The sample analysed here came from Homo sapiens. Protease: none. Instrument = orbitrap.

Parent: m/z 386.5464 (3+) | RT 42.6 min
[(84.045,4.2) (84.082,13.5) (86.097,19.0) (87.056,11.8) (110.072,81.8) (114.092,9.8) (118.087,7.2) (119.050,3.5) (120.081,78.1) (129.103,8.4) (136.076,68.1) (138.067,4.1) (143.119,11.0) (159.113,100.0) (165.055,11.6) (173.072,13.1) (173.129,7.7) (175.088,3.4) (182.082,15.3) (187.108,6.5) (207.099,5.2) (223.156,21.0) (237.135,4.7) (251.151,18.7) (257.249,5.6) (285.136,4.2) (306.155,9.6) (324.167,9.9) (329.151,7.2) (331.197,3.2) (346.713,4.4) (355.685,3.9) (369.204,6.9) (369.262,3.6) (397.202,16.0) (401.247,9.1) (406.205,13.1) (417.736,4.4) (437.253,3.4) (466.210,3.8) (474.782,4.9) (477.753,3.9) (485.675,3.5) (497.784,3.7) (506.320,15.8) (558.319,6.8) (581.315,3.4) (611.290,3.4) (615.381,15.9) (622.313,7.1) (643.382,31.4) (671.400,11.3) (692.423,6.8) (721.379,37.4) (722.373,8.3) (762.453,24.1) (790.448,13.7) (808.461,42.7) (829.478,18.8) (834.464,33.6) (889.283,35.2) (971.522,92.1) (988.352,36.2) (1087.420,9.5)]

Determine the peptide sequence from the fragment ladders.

The neutral mass is 1156.617 Da for the 3+ precursor at m/z 386.5464.

Starting from water plus a proton (19.018), the y series reads from the C-terminus:
y1 182.082: +163.064 = Y
y2 329.151: +147.069 = F
y3 466.210: +137.059 = H
y4 622.313: +156.103 = R
y5 721.379: +99.066 = V
y6 834.464: +113.085 = L/I
y7 971.522: +137.058 = H
Remaining mass between the last y ion and MH+: 186.10 = a mass that would fit S + V

Stepping through the b ions from the N-terminus, beginning from a proton (1.007):
b2 187.108: +186.101 = a mass that would fit S + V
b3 324.167: +137.059 = H
b4 437.253: +113.086 = L/I
b6 692.423: +255.170 = a mass that would fit R + V
b7 829.478: +137.055 = H
From the end of the b ladder to the whole peptide (MH+, less water): 310.14 = a mass that would fit F + Y

Reading, N- to C-terminus: <gap 186.101>HLVRHFY (unresolved stretches are given as masses). Each L may be isoleucine.

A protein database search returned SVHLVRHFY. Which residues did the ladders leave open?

Gap 186.101 -> SV (186.100)
The whole peptide comes to 1156.614 Da, against 1156.617 measured.

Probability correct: 0.99
Ion assignments: 86.097 = imm L/I | 110.072 = imm H | 120.081 = imm F | 136.076 = imm Y | 159.113 = a2 | 182.082 = y1 | 187.108 = b2 | 223.156 = int(HL-CO) | 237.135 = int(VH) | 251.151 = int(HL) | 285.136 = int(HF) | 306.155 = b3-H2O | 324.167 = b3 | 329.151 = y2 | 346.713 = b6^2 | 369.262 = int(LVR) | 417.736 = y6^2 | 437.253 = b4 | 466.210 = y3 | 477.753 = y7-NH3^2 | 506.320 = int(HLVR) | 622.313 = y4 | 692.423 = b6 | 721.379 = y5 | 829.478 = b7 | 834.464 = y6 | 971.522 = y7